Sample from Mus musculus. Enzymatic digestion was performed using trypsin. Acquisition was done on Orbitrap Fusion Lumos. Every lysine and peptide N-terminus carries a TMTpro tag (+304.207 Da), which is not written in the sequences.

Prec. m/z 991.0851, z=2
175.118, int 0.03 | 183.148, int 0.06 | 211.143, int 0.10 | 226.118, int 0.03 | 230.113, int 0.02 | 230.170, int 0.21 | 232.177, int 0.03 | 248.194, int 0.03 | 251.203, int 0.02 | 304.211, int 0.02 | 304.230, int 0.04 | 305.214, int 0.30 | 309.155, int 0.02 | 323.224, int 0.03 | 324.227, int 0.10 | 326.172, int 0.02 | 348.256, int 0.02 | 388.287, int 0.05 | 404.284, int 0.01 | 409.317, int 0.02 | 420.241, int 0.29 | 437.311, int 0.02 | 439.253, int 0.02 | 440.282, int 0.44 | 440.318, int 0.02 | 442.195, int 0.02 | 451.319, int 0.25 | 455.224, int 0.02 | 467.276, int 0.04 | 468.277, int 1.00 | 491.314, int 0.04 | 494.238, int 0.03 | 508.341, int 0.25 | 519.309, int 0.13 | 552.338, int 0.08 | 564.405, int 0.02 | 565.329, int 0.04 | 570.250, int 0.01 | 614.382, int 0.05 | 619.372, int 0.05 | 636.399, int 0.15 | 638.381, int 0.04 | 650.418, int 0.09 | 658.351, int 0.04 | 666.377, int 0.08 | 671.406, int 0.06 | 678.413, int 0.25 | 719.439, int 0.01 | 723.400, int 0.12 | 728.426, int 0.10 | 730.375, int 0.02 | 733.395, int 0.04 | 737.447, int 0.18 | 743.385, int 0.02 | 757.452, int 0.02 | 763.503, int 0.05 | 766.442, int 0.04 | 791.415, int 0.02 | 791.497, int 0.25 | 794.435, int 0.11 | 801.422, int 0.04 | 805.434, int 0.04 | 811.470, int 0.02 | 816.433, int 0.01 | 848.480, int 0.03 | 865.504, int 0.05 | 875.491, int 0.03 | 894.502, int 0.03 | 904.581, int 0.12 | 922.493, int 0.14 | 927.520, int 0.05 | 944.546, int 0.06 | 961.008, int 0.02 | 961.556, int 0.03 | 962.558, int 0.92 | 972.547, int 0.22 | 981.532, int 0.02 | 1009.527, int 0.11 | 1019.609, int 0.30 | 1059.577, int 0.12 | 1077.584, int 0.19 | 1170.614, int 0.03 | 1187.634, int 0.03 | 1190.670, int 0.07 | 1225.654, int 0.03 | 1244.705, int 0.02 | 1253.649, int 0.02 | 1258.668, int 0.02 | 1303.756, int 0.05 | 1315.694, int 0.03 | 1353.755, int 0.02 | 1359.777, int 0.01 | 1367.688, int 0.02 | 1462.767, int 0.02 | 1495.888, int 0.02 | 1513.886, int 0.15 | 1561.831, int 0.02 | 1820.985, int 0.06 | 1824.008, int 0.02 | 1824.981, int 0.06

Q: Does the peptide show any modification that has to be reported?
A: Nope.

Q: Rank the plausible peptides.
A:
- YPLLIDPQTQGK	99%

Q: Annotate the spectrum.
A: {"183.148": "int PL-CO", "211.143": "int PL", "226.118": "int PQ", "230.113": "int QT", "305.214": "cleaved tag", "324.227": "int PLL", "326.172": "int IDP", "437.311": "int PLLI", "439.253": "int LIDP", "440.282": "a_1", "442.195": "int DPQT", "451.319": "y_1", "455.224": "int PQTQ", "468.277": "b_1", "491.314": "y_2-NH3", "508.341": "y_2", "552.338": "int PLLID", "565.329": "b_2", "619.372": "y_3-NH3", "636.399": "y_3", "650.418": "a_3", "678.413": "b_3", "719.439": "y_4-H2O", "737.447": "y_4", "757.452": "y_11^2", "763.503": "a_4", "791.497": "b_4", "848.480": "y_5-NH3", "865.504": "y_5", "904.581": "b_5", "944.546": "y_6-H2O", "962.558": "y_6", "1019.609": "b_6", "1059.577": "y_7-H2O", "1077.584": "y_7", "1190.670": "y_8", "1303.756": "y_9", "1495.888": "y_11-H2O", "1513.886": "y_11"}

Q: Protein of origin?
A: Dynein axonemal heavy chain 8 (Dnah8, Q91XQ0), residues 3706 to 3717 (other genes whose proteins hold it: 1).

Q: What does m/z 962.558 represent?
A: The ion y_6 gives the peak at m/z 962.558; it corresponds to the last 6 residues (PQTQGK), charge 1+.

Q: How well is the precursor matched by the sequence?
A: Theoretical m/z 991.0843; mass error +0.8 ppm.

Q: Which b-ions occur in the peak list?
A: b1, b2, b3, b4, b5 and b6.